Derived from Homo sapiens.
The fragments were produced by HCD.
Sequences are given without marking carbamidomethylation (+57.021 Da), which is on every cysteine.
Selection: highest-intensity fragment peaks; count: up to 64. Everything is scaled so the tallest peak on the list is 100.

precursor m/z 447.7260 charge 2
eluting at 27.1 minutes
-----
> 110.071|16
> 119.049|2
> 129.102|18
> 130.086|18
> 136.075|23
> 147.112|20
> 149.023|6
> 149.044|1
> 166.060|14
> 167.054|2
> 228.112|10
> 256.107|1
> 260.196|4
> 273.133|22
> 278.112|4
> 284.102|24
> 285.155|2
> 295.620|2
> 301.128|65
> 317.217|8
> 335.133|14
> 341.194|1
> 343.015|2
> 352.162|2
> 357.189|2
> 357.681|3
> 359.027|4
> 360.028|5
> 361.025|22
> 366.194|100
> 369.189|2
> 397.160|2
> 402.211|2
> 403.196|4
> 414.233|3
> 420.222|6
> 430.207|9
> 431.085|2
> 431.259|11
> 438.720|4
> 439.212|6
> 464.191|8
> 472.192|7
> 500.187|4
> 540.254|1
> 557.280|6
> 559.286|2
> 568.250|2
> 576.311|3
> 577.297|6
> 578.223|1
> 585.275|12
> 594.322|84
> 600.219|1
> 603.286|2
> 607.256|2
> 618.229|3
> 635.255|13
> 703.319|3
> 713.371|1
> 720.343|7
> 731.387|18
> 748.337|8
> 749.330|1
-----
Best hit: YHYNGLK [0.99]
Modifications: none
Formula: C42H59N11O11
Bond coverage: 6 of 6
Source protein: Ubiquitin carboxyl-terminal hydrolase MINDY-3 (MINDY3, Q9H8M7)
Precursor neutral mass: 893.437 Da
Order taken from the database: none
Fragment ions: {"110.07": "immonium H", "129.10": "y1-H2O", "130.09": "y1-NH3", "136.08": "immonium Y", "147.11": "y1", "260.20": "y2", "273.13": "a2", "278.11": "internal YN", "285.16": "internal NGL", "301.13": "b2", "317.22": "y3", "335.13": "internal YNG", "357.68": "y6-NH3^2", "366.19": "y6^2", "414.23": "y4-NH3", "431.26": "y4", "438.72": "precursor-H2O^2", "439.21": "precursor-NH3^2", "464.19": "b3", "472.19": "internal HYNG", "577.30": "y5-NH3", "594.32": "y5", "607.26": "a5", "618.23": "b5-NH3", "635.26": "b5", "720.34": "a6", "731.39": "y6", "748.34": "b6"}